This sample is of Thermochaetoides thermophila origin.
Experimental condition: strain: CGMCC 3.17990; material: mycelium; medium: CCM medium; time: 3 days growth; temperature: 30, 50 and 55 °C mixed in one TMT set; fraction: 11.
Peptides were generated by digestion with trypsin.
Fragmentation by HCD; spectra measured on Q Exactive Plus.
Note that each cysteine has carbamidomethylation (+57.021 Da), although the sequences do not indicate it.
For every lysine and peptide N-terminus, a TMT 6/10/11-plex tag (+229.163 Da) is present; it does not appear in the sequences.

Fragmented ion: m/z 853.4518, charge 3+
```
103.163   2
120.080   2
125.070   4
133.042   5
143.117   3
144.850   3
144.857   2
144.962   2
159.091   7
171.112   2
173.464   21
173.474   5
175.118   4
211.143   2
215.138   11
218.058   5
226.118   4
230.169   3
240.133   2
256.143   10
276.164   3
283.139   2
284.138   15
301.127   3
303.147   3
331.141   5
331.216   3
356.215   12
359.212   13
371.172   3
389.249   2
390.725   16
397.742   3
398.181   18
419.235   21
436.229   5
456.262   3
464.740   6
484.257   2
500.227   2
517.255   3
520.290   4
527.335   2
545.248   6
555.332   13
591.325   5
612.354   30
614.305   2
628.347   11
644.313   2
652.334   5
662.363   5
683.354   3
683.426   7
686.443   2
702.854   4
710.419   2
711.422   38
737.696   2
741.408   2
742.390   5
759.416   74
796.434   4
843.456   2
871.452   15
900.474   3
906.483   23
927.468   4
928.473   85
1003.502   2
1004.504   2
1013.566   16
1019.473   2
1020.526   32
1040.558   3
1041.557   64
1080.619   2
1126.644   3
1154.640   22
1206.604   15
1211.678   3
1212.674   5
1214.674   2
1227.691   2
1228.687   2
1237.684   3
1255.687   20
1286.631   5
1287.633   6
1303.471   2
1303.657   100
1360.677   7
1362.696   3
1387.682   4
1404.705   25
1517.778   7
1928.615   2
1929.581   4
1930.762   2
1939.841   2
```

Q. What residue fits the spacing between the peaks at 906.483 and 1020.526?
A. A gap of 114.043 fits asparagine (N), residue mass 114.043.

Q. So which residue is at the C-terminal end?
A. The residue is arginine (R).

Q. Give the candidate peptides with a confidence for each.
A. EPVGVCGLITPWNFPAAMITR
Estimated probability: 99%

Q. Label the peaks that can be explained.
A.
120.08 F immonium
133.04 C(cam) immonium
143.12 internal GL-CO
159.09 W immonium
171.11 internal GL
175.12 y1
215.14 internal IT
218.06 internal CG
230.17 cleaved tag
240.13 internal PAA
256.14 internal PW-CO
276.16 y2
284.14 internal PW
301.13 internal WN
331.14 internal CGL
331.22 a1
359.21 b1
371.17 internal PAAM
389.25 y3
398.18 internal PWN
456.26 b2
484.26 internal PAAMI
520.29 y4
527.34 a3
545.25 internal PWNF
555.33 b3
591.33 y5
612.35 b4
652.33 y11++
662.36 y6
683.43 a5
702.85 y12++
711.42 b5
741.41 y7-H2O
742.39 y7-NH3
759.42 y7
843.46 a6
871.45 b6
900.47 a7
906.48 y8
928.47 b7
1003.50 y9-NH3
1004.50 y9-NH3 iso1
1013.57 a8
1020.53 y9
1041.56 b8
1126.64 a9
1154.64 b9
1206.60 y10
1227.69 a10
1228.69 a10 iso1
1237.68 b10-H2O
1255.69 b10
1286.63 y11-NH3
1287.63 y11-NH3 iso1
1303.66 y11
1387.68 y12-NH3
1404.71 y12
1517.78 y13

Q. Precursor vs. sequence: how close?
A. Error -2.0 ppm vs. calculated m/z 853.4535.

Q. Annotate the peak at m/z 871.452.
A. What appears at m/z 871.452 is b6, namely the first 6 residues (EPVGVC), charge 1+.